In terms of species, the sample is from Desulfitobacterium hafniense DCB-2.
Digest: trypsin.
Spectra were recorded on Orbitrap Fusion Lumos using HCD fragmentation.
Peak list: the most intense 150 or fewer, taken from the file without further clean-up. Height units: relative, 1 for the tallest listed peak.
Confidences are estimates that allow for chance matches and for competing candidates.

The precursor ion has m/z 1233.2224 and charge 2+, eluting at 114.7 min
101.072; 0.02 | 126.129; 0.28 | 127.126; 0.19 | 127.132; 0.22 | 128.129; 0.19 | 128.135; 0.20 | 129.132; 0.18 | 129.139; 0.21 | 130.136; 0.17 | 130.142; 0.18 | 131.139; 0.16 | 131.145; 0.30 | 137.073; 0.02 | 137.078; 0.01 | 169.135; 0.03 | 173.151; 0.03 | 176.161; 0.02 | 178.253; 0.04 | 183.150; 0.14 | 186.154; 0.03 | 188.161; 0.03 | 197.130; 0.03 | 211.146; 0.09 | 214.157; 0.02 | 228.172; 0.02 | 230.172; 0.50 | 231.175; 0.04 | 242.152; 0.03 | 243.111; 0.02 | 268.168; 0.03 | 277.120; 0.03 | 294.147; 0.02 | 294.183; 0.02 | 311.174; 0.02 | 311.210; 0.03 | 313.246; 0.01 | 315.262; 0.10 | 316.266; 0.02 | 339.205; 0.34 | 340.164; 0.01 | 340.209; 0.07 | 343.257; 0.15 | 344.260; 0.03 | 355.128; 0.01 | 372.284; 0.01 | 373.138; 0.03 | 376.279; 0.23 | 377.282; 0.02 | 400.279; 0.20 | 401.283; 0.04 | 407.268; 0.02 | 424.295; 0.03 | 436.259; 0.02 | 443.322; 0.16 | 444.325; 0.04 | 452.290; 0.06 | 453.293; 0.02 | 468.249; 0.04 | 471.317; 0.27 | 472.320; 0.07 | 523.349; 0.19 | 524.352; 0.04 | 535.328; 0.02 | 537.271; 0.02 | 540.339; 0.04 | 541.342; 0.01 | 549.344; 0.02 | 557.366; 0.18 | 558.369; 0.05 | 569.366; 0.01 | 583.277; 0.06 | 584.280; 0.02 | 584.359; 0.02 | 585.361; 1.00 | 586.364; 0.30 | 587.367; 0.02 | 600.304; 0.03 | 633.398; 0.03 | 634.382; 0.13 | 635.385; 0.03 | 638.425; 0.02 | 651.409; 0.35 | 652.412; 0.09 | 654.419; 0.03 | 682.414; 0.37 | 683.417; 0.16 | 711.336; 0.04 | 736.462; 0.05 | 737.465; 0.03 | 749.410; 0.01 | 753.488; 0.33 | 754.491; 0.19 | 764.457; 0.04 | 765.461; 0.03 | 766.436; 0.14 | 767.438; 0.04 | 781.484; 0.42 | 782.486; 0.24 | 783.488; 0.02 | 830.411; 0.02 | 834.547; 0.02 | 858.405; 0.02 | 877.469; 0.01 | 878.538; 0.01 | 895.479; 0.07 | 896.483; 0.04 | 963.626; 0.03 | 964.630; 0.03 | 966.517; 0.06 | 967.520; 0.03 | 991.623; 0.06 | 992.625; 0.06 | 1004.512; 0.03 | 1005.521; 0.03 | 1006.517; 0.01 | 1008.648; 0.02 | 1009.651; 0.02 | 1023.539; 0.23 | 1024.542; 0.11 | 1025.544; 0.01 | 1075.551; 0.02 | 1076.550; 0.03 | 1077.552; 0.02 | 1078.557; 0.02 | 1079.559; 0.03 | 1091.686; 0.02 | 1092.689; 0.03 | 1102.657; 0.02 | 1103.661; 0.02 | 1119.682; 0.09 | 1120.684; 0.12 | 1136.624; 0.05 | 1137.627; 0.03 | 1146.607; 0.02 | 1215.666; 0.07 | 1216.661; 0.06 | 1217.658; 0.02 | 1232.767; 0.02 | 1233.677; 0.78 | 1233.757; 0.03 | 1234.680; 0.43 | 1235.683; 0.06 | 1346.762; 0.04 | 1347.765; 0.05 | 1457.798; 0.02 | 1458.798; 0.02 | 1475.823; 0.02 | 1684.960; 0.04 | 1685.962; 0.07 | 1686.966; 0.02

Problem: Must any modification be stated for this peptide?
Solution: Yes. Modification list: a TMT 6/10/11-plex tag on the N-terminus and a TMT 6/10/11-plex tag on K19.

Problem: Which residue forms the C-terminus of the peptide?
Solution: Lysine, K.

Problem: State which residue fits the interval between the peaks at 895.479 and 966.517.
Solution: The residue mass of alanine (A) is 71.037, which matches the gap of 71.038.

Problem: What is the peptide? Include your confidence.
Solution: (tmt)-LGANPVPIQIPIGAEDQFK(tmt) - near certain

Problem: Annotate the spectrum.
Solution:
ion	m/z
b(4)	585.361
tag ion	230.172
b(6)	781.484
b(5)	682.414
y(3)	651.409
PIQ internal	339.205
a(6)	753.488
b(4) iso1	586.364
tag reporter	131.145
tag reporter	126.129
b(3)	471.317
b(6) iso1	782.486
y(1)	376.279
y(7)	1023.539
tag reporter	127.132
tag reporter	129.139
tag reporter	128.135
b(2)	400.279
a(6) iso1	754.491
tag reporter	127.126
y(2)	523.349
tag reporter	128.129
a(4)	557.366
tag reporter	129.132
tag reporter	130.142
tag reporter	130.136
a(3)	443.322
tag reporter	131.139
b(5) iso1	683.417
b(1)	343.257
PI-CO internal	183.150
y(4)	766.436
y(3)-NH3	634.382
b(9) iso1	1120.684
y(7) iso1	1024.542
a(1)	315.262
PI internal	211.146
y(3) iso1	652.412
b(9)	1119.682
y(5)	895.479
b(3) iso1	472.320
PIQ internal iso1	340.209
y(13) iso1	1685.962
y(9)-H2O	1215.666
PIGAED internal	583.277
b(8)	991.623
b(8) iso1	992.625
y(9)-H2O iso1	1216.661
y(6)	966.517
PIQI internal	452.290
y(8)	1136.624
a(4) iso1	558.369
y(10) iso1	1347.765
y(4) iso1	767.438
b(6)-NH3	764.457
PIGAE internal	468.249
y(13)	1684.960
y(10)	1346.762
a(3) iso1	444.325
y(2) iso1	524.352
tag ion iso1	231.175
b(2) iso1	401.283
y(5) iso1	896.483
PV-CO internal	169.135
y(3)-NH3 iso1	635.385
y(3)-H2O	633.398
a(8)	963.626
PV internal	197.130
PIG internal	268.168
a(5)	654.419
IQ internal	242.152
y(6) iso1	967.520
a(8) iso1	964.630
y(8) iso1	1137.627
b(1) iso1	344.260
EDQ internal	373.138
b(6)-NH3 iso1	765.461
y(1) iso1	377.282
y(11)-NH3 iso1	1458.798
PVPIQ internal	535.328
PVPI internal	407.268
NPV internal	311.174
GAN internal	243.111
a(9)	1091.686
imm Q	101.072
IQ-CO internal	214.157
PVP internal	294.183
y(11)-NH3	1457.798
b(9)-NH3 iso1	1103.661
PIQIP internal	549.344
PIQI internal iso1	453.293
b(4) iso2	587.367
PIGAED internal iso1	584.280
b(6) iso2	783.488
a(1) iso1	316.266
b(9)-NH3	1102.657
y(9)-H2O iso2	1217.658
y(13) iso2	1686.966
y(5)-H2O	877.469
y(7) iso2	1025.544
y(4)-NH3	749.410
EDQ-H2O internal	355.128
GANP internal	340.164
b(7)	878.538
a(2)	372.284